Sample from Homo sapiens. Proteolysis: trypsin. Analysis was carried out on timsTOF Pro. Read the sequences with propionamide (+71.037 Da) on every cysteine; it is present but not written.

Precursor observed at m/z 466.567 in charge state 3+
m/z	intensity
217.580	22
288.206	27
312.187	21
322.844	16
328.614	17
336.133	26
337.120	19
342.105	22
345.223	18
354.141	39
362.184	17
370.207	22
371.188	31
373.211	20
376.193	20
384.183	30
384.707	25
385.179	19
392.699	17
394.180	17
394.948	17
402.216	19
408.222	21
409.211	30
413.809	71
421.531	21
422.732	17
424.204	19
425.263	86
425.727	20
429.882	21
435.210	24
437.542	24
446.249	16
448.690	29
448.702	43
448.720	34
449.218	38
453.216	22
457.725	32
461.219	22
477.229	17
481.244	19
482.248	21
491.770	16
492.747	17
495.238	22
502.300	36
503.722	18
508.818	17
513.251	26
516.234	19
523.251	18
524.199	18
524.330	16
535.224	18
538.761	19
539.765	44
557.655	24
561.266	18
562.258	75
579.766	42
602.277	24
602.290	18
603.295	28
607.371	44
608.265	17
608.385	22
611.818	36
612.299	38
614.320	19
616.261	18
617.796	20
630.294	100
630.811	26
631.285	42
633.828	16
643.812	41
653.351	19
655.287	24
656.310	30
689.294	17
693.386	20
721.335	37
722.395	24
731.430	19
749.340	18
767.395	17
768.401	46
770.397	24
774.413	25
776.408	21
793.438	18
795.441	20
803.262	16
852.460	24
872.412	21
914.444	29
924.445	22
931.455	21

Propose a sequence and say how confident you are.
HSELYHELNQK
Confidence in the match: 99%

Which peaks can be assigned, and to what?
502.300 = y4, 768.401 = y6, 384.707 = y6++, 931.455 = y7, 630.811 = y10++, 354.141 = b3, 630.294 = b5, 384.183 = b6++, 448.702 = b7++, 562.258 = b9++, 614.320 = y5-NH3, 376.193 = y6-NH3++, 914.444 = y7-NH3, 457.725 = y7-NH3++, 336.133 = b3-H2O, 449.218 = b4-H2O, 749.340 = b6-H2O

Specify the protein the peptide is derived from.
Adhesion G protein-coupled receptor B2 (ADGRB2, O60241), residues 1481 to 1491.

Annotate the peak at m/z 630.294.
m/z 630.294 is identified as b5, representing the first 5 residues (HSELY), charge 1+.

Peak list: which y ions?
y4, y6, y7 and y10.